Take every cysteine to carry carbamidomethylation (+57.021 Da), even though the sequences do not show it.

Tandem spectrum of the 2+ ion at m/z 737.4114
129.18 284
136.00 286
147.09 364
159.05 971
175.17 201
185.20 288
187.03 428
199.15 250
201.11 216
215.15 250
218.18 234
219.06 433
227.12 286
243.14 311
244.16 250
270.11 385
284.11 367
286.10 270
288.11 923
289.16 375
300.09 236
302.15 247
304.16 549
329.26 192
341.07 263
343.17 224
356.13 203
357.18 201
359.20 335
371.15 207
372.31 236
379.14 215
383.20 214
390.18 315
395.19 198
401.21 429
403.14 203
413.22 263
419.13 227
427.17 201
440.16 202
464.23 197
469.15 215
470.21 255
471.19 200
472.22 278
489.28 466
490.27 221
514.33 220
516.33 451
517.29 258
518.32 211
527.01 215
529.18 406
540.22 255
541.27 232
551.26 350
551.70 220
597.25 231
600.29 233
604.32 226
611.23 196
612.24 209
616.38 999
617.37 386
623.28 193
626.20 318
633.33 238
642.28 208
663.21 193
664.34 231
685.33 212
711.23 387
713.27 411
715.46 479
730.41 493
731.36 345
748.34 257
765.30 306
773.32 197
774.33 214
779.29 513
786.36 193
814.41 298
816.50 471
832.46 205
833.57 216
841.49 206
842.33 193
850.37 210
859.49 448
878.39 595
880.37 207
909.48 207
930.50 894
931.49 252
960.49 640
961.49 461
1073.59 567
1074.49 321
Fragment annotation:
  147.09 y1 +K
  218.18 y2 +A
  390.18 y4 +TA
  489.28 y5 +V
  617.37 y6 +Q
  730.41 y7 +I
  859.49 y8 +E
  960.49 y9 +T
  1073.59 y10 +L
  159.05 b2 +TG
  288.11 b3 +E
  401.21 b4 +L
  514.33 b5 +L
  201.11 y2-NH3
  600.29 y6-NH3
  841.49 y8-H2O
  270.11 b3-H2O
  383.20 b4-H2O
  597.25 b6-H2O
  961.49 y9 isotope
  1074.49 y10 isotope
Top candidate: TGELLTEIQVTAAK (0.99)
PTMs: none
Calculated monoisotopic mass: 1472.8086 Da
Share of listed intensity explained: 28%
Residues the ladder does not order: T1-G2, T11-A12

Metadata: The sample was sourced from Trichodesmium erythraeum IMS101. Conditions of this sample: strain: IMS101. The protein sample was treated with trypsin for digestion. These spectra were measured on Orbitrap Fusion. Fragment masses are of low resolution, good to about 0.5 m/z.